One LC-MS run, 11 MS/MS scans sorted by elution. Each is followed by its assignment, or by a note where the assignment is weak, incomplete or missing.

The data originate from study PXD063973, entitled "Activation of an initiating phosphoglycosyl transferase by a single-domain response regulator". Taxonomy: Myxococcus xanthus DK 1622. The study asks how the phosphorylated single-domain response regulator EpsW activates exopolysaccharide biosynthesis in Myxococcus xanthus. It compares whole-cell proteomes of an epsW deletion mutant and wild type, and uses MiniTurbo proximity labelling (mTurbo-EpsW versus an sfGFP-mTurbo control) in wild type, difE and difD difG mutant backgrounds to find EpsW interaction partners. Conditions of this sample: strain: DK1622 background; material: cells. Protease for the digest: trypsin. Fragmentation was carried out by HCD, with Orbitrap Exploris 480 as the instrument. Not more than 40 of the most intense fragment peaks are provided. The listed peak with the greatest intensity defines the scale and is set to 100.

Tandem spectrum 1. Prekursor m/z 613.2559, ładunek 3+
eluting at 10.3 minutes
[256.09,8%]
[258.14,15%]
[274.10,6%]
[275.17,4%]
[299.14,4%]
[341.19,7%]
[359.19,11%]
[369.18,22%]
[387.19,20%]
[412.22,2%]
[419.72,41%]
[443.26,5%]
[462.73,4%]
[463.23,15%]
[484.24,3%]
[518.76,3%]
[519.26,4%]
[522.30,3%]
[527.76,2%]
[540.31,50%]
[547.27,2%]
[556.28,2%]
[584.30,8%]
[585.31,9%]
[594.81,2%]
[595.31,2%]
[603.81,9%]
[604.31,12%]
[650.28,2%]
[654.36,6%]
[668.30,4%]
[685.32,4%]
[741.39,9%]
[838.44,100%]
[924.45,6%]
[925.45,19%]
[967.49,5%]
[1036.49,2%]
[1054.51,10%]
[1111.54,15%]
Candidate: no reliable match

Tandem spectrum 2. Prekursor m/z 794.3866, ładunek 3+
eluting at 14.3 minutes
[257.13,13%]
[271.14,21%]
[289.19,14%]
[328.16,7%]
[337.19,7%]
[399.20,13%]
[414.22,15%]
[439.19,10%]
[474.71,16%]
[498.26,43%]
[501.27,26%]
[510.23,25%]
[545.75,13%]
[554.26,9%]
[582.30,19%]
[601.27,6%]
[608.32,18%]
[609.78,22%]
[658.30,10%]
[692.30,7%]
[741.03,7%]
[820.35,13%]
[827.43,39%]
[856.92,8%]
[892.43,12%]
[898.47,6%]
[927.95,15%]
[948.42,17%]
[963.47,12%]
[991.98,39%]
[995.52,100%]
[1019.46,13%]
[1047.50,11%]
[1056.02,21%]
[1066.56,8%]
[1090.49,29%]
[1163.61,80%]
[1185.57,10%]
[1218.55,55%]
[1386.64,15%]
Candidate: AAQQGAAAGEAAAQPAPAPTQPDAKA + a sodium ion in place of a proton (+21.982 Da) (site open)
Estimated confidence: 90%
Matched peaks: 289.19 -> y3+; 501.27 -> y5+; 827.43 -> y8+; 414.22 -> y8++; 898.47 -> y9+; 995.52 -> y10+; 498.26 -> y10++; 1066.56 -> y11+; 1163.61 -> y12+; 582.30 -> y12++; 856.92 -> y18++; 892.43 -> y19++; 927.95 -> y20++; 963.47 -> y21++; 991.98 -> y22++; 1056.02 -> y23++; 271.14 -> b3+; 399.20 -> b4+; 948.42 -> b11+; 1019.46 -> b12+; 1090.49 -> b13+; 1218.55 -> b14+; 1386.64 -> b16+; 1047.50 -> y23-NH3++; 439.19 -> b5-NH3+; 510.23 -> b6-NH3+; 257.13 -> QQ internal; 328.16 -> AQQ internal; 337.19 -> PAPA internal

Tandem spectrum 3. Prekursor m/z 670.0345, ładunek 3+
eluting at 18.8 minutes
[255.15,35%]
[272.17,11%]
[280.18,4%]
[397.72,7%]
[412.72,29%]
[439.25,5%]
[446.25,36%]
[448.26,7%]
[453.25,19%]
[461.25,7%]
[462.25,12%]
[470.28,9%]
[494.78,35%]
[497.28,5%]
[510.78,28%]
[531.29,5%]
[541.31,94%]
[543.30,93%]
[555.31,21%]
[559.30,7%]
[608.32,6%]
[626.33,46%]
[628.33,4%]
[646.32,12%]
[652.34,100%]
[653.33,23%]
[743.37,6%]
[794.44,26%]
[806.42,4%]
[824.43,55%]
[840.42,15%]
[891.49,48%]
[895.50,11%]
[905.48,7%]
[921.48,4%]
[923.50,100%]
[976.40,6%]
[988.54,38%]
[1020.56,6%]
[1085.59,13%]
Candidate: K[+14.0157]HASLTGDVPPPPAAPPDVK
Estimated confidence: 25%
Other contenders: KHASLTGD[+14.0157]VPPPPAAPPDVK, probability 10%
The peaks do not settle the modification site.
Matched peaks under the best match: 555.31 -> y5+; 794.44 -> y8+; 397.72 -> y8++; 891.49 -> y9+; 446.25 -> y9++; 988.54 -> y10+; 494.78 -> y10++; 1085.59 -> y11+; 543.30 -> y11++; 280.18 -> b2+; 824.43 -> b8+; 412.72 -> b8++; 923.50 -> b9+; 462.25 -> b9++; 1020.56 -> b10+; 510.78 -> b10++; 559.30 -> b11++; 806.42 -> b8-H2O+; 905.48 -> b9-H2O+; 453.25 -> b9-H2O++; 895.50 -> a9+

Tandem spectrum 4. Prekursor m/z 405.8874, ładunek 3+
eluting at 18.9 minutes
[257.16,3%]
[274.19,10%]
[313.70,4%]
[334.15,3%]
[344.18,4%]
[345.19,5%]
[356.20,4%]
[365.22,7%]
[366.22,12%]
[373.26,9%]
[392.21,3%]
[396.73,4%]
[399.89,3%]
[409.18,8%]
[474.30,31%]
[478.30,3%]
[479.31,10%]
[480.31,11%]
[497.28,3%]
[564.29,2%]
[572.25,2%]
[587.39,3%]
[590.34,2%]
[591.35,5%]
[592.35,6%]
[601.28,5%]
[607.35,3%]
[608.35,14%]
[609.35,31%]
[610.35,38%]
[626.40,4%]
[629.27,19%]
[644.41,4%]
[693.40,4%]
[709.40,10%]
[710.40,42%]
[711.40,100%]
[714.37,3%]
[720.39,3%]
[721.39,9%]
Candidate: HVDGYGLTVVR
Estimated confidence: 99%
Matched peaks: 274.19 -> y2+; 373.26 -> y3+; 474.30 -> y4+; 587.39 -> y5+; 644.41 -> y6+; 409.18 -> b4+; 572.25 -> b5+; 629.27 -> b6+; 257.16 -> y2-NH3+; 626.40 -> y6-H2O+; 313.70 -> y6-H2O++; 334.15 -> b3-H2O+; 601.28 -> a6+; 399.89 -> p-H2O+++

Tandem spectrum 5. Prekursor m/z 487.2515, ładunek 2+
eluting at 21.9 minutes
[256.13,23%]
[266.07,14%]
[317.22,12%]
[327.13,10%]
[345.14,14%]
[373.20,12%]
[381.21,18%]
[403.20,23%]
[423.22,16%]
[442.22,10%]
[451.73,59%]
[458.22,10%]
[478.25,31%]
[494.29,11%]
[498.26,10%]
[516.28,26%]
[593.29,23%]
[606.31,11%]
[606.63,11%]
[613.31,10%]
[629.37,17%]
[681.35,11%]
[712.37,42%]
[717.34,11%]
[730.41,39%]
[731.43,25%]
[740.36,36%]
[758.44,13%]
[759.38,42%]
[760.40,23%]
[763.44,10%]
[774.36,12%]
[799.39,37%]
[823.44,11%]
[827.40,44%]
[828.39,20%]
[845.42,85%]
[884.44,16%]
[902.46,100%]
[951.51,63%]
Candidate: no confident match

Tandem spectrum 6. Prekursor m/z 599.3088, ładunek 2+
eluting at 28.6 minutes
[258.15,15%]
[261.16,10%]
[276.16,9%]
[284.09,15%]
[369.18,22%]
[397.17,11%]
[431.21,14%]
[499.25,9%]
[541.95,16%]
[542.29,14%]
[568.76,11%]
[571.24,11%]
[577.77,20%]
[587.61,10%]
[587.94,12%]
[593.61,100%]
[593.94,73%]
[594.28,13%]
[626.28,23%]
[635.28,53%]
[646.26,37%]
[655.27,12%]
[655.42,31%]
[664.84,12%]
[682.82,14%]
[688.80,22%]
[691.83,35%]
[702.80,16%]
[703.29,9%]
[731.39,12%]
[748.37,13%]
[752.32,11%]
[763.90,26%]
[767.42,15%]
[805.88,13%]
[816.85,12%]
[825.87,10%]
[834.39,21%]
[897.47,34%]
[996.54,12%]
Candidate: NSVGLETLDHL
Estimated confidence: 75%
Matched peaks: 897.47 -> y8+; 996.54 -> y9+; 542.29 -> y10++

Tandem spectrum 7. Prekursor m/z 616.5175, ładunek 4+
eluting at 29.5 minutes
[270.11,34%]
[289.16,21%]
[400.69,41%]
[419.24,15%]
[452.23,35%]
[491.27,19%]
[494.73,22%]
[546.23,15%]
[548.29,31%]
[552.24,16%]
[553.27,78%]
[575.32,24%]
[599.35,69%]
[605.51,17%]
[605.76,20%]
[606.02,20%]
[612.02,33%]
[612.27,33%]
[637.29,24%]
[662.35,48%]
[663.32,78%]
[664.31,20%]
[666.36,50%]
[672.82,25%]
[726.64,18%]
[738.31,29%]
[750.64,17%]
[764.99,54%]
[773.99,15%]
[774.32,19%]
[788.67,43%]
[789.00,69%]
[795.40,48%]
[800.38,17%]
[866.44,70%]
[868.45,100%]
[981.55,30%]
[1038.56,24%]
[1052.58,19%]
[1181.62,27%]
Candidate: VADTMESFTVAGIDSTHDEMLR with a calcium ion in place of two protons (+37.947 Da); the site is not settled
Estimated confidence: 90%
Matched peaks: 419.24 -> y3+; 548.29 -> y4+; 663.32 -> y5+; 800.38 -> y6+; 400.69 -> y6++; 494.73 -> y8++; 552.24 -> y9++; 637.29 -> y11++; 672.82 -> y12++; 726.64 -> y19+++; 764.99 -> y20+++; 788.67 -> y21+++; 664.31 -> y12-NH3++; 612.02 -> p-H2O++++; 612.27 -> p-NH3++++; 789.00 -> y21+++ isotope

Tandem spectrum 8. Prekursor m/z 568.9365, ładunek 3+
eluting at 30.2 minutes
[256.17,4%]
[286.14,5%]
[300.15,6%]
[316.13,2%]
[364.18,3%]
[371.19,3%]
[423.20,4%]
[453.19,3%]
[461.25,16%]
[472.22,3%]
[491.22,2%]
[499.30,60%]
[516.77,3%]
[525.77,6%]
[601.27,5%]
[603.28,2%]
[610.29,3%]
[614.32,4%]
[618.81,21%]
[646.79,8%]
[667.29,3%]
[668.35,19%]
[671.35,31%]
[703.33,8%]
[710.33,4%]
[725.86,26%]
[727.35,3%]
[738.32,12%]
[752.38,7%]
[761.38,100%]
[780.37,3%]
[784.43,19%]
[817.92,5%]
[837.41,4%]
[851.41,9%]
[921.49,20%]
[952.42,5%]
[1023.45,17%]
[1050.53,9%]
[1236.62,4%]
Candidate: DALLSYWEHVSN[+0.9840]GGR
Estimated confidence: 75%
Matched peaks: 491.22 -> y5+; 727.35 -> y7+; 364.18 -> y7++; 603.28 -> y10++; 646.79 -> y11++; 703.33 -> y12++; 300.15 -> b3+; 710.33 -> y7-NH3+

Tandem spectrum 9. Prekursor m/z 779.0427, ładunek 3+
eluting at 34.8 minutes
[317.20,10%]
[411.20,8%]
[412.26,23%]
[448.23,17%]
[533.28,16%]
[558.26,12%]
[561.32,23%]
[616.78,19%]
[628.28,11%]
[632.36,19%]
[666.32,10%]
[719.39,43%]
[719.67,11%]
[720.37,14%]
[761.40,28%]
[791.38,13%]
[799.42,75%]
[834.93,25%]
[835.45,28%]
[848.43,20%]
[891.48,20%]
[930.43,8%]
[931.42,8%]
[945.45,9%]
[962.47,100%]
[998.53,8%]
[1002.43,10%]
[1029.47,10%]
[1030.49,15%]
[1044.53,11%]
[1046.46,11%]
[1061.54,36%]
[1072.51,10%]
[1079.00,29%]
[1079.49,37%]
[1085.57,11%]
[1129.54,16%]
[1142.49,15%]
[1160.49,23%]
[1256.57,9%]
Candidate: GTPGM[+15.9949]TGADLENLVNESALMAAR with an M+1 precursor
Estimated confidence: 75%
Other contenders: GTP[+15.9949]GMTGADLENLVNESALMAAR with an M+1 precursor, probability 15%
The peaks do not settle the modification site.
Matched peaks under the best match: 317.20 -> y3+; 448.23 -> y4+; 561.32 -> y5+; 632.36 -> y6+; 719.39 -> y7+; 848.43 -> y8+; 962.47 -> y9+; 1061.54 -> y10+; 1160.49 -> b12+; 945.45 -> y9-NH3+; 1142.49 -> b12-H2O+

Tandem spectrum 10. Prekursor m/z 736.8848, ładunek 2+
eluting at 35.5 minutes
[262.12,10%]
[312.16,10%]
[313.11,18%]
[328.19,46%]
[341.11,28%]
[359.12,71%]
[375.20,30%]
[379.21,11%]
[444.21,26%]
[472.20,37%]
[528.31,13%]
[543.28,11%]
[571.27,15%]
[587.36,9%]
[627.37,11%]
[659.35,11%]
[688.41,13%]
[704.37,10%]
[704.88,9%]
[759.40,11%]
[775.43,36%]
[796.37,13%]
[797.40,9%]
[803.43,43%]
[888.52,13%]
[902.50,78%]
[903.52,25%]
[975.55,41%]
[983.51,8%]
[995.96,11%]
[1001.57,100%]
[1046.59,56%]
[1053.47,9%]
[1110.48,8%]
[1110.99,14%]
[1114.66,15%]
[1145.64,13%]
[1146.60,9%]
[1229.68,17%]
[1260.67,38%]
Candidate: N[+0.9840]GADIVVTDLVMPK
Estimated confidence: 95%
Matched peaks: 375.20 -> y3+; 587.36 -> y5+; 803.43 -> y7+; 902.50 -> y8+; 1001.57 -> y9+; 1114.66 -> y10+; 1229.68 -> y11+; 359.12 -> b4+; 472.20 -> b5+; 571.27 -> b6+; 341.11 -> b4-H2O+; 444.21 -> a5+; 543.28 -> a6+; 328.19 -> DIV internal

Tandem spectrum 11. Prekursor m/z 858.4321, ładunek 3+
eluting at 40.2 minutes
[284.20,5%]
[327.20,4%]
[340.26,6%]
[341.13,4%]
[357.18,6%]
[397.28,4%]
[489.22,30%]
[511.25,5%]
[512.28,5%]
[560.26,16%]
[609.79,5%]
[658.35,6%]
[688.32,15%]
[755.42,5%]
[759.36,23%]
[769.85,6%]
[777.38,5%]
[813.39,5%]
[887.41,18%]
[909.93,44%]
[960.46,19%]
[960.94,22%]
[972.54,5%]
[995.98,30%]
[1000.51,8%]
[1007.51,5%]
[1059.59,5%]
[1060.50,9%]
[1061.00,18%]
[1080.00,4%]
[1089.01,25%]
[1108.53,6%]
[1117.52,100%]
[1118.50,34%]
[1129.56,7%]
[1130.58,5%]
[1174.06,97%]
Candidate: LILGGEATPLAWAEELQAQAPGC[+57.0215]R with a sodium ion in place of a proton (+21.982 Da); the site is not settled
Estimated confidence: 90%
Matched peaks: 489.22 -> y4+; 560.26 -> y5+; 688.32 -> y6+; 759.36 -> y7+; 887.41 -> y8+; 1000.51 -> y9+; 1129.56 -> y10+; 909.93 -> y16++; 960.46 -> y17++; 995.98 -> y18++; 1060.50 -> y19++; 1089.01 -> y20++; 1117.52 -> y21++; 1174.06 -> y22++; 340.26 -> b3+; 397.28 -> b4+; 755.42 -> b8+; 1080.00 -> y20-H2O++; 1108.53 -> y21-H2O++; 284.20 -> ILG internal; 357.18 -> LGGE internal; 1061.00 -> y19++ isotope